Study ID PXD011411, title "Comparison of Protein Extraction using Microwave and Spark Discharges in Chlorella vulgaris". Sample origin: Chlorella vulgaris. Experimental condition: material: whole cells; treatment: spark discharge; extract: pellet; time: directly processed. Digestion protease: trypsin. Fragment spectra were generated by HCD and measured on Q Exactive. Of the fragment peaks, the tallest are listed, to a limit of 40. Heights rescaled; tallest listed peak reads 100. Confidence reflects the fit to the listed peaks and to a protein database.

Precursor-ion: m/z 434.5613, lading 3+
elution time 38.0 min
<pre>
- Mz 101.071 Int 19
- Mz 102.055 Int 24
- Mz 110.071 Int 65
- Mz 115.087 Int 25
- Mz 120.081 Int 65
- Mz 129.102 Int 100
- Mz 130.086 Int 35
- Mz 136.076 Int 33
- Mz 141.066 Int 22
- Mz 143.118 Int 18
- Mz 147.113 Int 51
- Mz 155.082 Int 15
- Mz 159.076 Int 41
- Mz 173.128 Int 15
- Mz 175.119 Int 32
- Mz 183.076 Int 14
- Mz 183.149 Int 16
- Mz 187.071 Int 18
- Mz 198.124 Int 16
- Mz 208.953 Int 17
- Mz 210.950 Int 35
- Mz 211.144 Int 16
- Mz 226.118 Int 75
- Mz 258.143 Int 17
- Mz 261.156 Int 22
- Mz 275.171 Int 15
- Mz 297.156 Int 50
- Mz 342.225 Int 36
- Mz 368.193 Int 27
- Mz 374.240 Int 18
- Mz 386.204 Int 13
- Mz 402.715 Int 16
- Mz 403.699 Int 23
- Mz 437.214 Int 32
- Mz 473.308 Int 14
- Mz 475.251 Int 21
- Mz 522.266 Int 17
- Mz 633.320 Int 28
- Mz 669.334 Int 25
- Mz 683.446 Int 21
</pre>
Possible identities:
1. (+26.02)-AQAASLTGTAEQK	strong
Mods: an acetaldehyde adduct on the N-terminus
Calculated mass: 1300.6623 Da
Mass error: -0.2 ppm
Share of listed intensity explained: 45%
Bond coverage: 7 of 12
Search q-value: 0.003
Fragment assignments: immonium Q (101.071), immonium E (102.055), y1-H2O (129.102), y1-NH3 (130.086), y1 (147.113), a2 (198.124), b2 (226.118), y2-NH3 (258.143), y2 (275.171), b3 (297.156), b4 (368.193), y3-H2O (386.204), b5-H2O (437.214), y4 (475.251), y6 (633.320)